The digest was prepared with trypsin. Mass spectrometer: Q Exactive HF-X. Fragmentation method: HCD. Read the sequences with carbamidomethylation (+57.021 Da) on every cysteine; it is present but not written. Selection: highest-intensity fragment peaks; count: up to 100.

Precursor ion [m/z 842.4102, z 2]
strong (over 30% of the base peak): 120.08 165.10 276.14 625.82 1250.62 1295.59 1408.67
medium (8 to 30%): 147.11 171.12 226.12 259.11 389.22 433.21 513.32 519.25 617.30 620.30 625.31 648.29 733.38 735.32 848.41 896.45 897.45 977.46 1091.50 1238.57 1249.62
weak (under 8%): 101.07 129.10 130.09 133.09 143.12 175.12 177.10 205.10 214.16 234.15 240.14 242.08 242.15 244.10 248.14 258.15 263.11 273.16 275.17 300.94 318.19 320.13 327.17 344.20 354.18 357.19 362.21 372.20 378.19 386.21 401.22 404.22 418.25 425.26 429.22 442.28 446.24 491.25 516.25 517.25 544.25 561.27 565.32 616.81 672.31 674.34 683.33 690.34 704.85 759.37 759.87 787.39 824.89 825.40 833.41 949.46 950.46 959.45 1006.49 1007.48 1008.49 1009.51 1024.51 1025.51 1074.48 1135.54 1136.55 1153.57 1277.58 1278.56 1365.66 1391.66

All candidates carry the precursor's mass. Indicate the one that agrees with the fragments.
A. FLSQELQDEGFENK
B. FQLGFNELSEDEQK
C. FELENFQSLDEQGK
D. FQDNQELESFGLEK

(B)

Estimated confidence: 0.99
Interpreted peaks: 147.11: y1, 275.17: y2, 404.22: y3, 519.25: y4, 648.29: y5, 735.32: y6, 848.41: y7, 977.46: y8, 1091.50: y9, 1238.57: y10, 1295.59: y11, 1408.67: y12, 704.85: y12 2+, 276.14: b2, 389.22: b3, 446.24: b4, 129.10: y1-H2O, 130.09: y1-NH3, 258.15: y2-NH3, 386.21: y3-H2O, 959.45: y8-H2O, 1074.48: y9-NH3, 1277.58: y11-H2O, 1278.56: y11-NH3, 1391.66: y12-NH3, 759.87: y13-H2O 2+, 259.11: b2-NH3, 372.20: b3-NH3, 429.22: b4-NH3, 690.34: b6-NH3, 248.14: a2, 418.25: a4, 833.41: parent-H2O 2+, 177.10: internal GF-CO, 205.10: internal GF, 214.16: internal QL-CO, 242.15: internal QL, 244.10: internal NE, 101.07: immonium Q, 120.08: immonium F
Apparently also in the isolation window: IGFDPQQYIEEQSK, charge 2, m/z 841.42; its peaks: 171.12: b2, 234.15: y2, 318.19: b3, 362.21: y3, 433.21: b4, 491.25: y4, 620.30: y5, 733.38: y6, 896.45: y7, 1024.51: y8, 1249.62: y10